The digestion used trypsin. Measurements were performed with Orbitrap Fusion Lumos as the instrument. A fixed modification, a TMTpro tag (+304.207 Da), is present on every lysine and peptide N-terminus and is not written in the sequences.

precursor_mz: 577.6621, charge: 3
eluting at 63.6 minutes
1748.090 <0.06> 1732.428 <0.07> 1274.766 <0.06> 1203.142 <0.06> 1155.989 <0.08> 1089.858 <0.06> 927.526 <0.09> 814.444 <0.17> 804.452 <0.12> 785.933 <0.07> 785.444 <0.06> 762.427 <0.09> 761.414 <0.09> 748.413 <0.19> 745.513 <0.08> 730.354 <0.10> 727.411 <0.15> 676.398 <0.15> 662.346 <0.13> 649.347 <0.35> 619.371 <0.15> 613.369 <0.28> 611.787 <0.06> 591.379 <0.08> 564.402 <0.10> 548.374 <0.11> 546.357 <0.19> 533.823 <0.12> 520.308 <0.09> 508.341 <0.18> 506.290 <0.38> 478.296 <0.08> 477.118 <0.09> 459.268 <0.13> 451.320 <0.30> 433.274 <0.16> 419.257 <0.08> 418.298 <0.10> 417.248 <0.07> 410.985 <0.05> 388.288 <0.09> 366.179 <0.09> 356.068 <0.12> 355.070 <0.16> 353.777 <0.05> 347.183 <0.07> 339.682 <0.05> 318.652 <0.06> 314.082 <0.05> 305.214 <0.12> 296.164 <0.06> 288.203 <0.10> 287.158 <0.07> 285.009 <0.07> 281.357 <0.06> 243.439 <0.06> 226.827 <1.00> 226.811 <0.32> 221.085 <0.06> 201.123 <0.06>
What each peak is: b_2 at 506.29, y_5 at 613.37, y_7 at 814.44, b_4 at 676.40, y_6 at 727.41, b_3 at 619.37, b_5 at 804.45, cleaved tag at 305.21, y_2 at 288.20, y_8 at 927.53, a_3 at 591.38, a_2 at 478.30, b_1 at 419.26, y_3 at 417.25
Top hit: NSIGQLSNPVQ(deam)IR
Conf.: confident
Modified residues: deamidation on Q11
Chemical formula: C68[13C]7H128N20[15N]2O24
Calculated mass: 1729.9647 Da
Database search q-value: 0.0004
Species: Bdellovibrio bacteriovorus
Stretches of unproven order: P9-V10, I12-R13